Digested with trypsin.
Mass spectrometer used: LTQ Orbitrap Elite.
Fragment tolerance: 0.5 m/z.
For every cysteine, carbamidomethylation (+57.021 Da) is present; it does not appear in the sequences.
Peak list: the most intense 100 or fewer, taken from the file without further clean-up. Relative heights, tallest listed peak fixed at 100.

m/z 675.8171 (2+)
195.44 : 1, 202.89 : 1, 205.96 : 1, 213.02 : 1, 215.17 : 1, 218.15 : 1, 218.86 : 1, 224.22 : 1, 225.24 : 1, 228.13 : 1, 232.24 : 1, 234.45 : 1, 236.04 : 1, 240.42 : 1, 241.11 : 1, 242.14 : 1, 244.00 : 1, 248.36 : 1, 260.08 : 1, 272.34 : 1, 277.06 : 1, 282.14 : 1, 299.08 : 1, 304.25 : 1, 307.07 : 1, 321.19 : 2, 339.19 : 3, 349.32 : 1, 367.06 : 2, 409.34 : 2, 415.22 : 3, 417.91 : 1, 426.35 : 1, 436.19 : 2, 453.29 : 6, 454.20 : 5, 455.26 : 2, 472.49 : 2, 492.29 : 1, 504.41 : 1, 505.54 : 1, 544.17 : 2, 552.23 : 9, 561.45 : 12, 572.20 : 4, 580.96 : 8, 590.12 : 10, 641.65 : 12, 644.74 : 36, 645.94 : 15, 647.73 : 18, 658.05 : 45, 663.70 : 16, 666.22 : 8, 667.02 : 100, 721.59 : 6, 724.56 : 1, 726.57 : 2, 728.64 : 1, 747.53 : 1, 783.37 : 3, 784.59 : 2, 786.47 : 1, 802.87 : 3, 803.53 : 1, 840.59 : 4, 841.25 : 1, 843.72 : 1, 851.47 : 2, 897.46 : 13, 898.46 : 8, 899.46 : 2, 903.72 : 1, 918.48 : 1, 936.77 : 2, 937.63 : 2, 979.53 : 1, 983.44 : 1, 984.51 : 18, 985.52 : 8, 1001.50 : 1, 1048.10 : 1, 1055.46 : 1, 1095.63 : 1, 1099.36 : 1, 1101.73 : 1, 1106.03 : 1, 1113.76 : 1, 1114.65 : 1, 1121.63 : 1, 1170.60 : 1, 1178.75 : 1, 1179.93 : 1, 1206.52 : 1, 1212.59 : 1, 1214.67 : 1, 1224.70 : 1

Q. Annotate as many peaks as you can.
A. 667.02 -> precursor-H2O^2; 984.51 -> y10; 897.46 -> y9; 561.45 -> y11^2; 590.12 -> y12^2; 552.23 -> y11-H2O^2; 898.46 -> b10; 580.96 -> y12-H2O^2; 453.29 -> y4; 454.20 -> b5; 840.59 -> y8; 783.37 -> y7; 339.19 -> a4; 367.06 -> b4; 726.57 -> y6; 899.46 -> b10 M+1; 455.26 -> b5 M+1

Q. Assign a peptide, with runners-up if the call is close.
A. ATGHSGGGCISQGR(+6) (prob. 0.99)

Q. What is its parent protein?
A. Ketosamine-3-kinase (FN3KRP, Q9HA64), residues 16 to 29.